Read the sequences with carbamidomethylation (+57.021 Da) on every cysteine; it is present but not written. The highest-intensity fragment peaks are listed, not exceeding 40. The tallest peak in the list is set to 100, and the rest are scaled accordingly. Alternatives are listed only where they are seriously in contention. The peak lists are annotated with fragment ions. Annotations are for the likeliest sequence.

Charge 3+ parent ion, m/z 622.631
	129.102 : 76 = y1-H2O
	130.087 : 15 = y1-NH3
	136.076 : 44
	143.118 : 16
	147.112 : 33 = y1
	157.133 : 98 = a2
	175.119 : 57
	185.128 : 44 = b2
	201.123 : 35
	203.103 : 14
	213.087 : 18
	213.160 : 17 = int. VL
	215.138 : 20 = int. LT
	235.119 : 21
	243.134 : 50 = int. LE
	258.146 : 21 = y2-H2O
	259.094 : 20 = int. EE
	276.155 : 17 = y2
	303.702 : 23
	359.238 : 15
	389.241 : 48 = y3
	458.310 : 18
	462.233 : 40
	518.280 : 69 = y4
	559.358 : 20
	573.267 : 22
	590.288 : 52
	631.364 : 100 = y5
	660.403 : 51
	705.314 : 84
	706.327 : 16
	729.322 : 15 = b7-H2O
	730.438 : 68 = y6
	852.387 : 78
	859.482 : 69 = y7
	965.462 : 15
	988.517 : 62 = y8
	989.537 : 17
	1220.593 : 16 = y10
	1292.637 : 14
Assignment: ALTECATMEEVLELEK - 0.99
Mods: only the fixed ones
Formula: C78H132N18O30S2
Theoretical neutral mass: 1864.8798 Da
Matched intensity: 56%
Bonds covered: 10 of 15
From protein: Phosphoenolpyruvate-protein phosphotransferase (ptsI, P45595)
Location: 556-571
Species: Streptococcus mutans
Neutral mass: 1864.871 Da
Order not fixed by the main ion series: A1-L2, T3-A6, T7-M8

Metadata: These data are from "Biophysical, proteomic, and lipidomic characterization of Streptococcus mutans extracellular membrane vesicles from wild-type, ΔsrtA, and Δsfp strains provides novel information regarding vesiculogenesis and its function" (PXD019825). The sample was taken from Streptococcus mutans serotype C. Sample conditions: material: cytoplasmic membrane; medium: Terleckyj defined medium; genotype: srtA deletion. Cleaved with trypsin. Analysis was carried out on Q Exactive HF.